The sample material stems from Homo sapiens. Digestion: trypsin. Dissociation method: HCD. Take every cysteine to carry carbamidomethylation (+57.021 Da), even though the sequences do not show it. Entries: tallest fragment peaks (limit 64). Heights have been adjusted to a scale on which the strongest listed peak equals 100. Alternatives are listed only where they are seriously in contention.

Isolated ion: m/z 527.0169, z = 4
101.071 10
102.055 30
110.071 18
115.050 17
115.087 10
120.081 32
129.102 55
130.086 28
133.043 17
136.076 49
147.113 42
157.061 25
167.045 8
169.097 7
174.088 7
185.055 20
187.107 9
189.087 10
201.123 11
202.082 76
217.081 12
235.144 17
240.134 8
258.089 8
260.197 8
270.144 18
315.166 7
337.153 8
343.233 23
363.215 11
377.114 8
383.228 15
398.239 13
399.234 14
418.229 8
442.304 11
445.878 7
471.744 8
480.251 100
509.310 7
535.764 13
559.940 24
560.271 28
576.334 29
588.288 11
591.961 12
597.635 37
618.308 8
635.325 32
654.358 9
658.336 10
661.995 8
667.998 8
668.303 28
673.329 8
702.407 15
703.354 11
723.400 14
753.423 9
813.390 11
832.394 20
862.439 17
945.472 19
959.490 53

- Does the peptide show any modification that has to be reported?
  None to report.

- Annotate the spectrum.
  147.113: y1 +K | 260.197: y2 +I | 702.407: y6 | 862.439: y7 +C | 959.490: y8 +P | 480.251: y8++ | 588.288: y10++ +SE | 668.303: y11++ +C | 445.878: y11+++ | 559.940: y14+++ +RSV | 597.635: y15+++ +I | 635.325: y16+++ +I | 202.082: b2 +SN | 315.166: b3 +I | 129.102: y1-H2O | 130.086: y1-NH3 | 471.744: y8-NH3++ | 535.764: y9-H2O++ | 185.055: b2-NH3 | 654.358: b6-NH3 | 753.423: b7-NH3 | 174.088: a2 | 169.097: internal-SV-H2O | 187.107: internal-SV | 189.087: internal-SE-CO | 217.081: internal-SE | 258.089: internal-PC | 377.114: internal-CSE | 101.071: imm(Q) | 102.055: imm(E) | 133.043: imm(C(cam)) | 560.271: y14+++ M+1

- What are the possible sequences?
  SNIIRSVCSEPCEKGQIK 99%

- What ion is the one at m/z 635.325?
  The identity of the m/z 635.325 peak is y16+++: the last 16 residues (IIRSVCSEPCEKGQIK), charge 3+.

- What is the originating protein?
  Metabotropic glutamate receptor 5 (GRM5, P41594), residues 504 to 521.